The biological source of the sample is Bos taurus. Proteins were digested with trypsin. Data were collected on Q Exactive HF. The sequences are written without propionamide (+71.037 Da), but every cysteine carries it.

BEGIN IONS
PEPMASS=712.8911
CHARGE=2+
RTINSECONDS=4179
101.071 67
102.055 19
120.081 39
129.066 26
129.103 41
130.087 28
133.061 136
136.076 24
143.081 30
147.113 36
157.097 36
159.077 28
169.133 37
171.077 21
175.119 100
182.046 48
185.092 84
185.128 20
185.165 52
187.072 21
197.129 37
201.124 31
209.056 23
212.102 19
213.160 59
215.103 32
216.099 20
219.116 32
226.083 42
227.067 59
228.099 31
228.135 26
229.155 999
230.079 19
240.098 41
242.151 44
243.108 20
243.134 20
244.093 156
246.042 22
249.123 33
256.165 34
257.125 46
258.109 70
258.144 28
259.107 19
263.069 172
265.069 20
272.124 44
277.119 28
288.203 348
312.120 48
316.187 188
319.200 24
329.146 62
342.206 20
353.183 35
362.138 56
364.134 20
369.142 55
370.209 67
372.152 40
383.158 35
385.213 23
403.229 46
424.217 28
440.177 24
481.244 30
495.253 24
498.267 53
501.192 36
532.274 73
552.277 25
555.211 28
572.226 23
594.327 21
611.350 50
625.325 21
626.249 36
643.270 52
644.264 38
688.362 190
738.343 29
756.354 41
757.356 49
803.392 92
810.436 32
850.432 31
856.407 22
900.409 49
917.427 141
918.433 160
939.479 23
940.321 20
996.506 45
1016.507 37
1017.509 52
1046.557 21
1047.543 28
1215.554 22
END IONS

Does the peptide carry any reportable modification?
Modifications to report: none.

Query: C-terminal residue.
That is leucine or isoleucine (L/I).

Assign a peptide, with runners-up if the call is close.
AAVQQLQAEGLSPL (confidence 0.99)

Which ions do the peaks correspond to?
y2	229.155
y3	316.187
int(AEG)	258.109
imm Q	101.071
b4	370.209
int(QAE)	329.146
b5	498.267
b6	611.350
b10	996.506
b3	242.151
int(AEG-H2O)	240.098
b4-NH3	353.183
b8	810.436
b2	143.081
b5-NH3	481.244
int(GLS)	258.144
b9	939.479
b6-NH3	594.327
imm E	102.055

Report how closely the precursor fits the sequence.
m/z calculated: 712.8908. Resulting error: +0.4 ppm.

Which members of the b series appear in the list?
b2, b3, b4, b5, b6, b8, b9 and b10.

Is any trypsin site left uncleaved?
None.

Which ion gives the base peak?
The annotation at m/z 229.155 is y2, which stands for the last 2 residues (PL), charge 1+.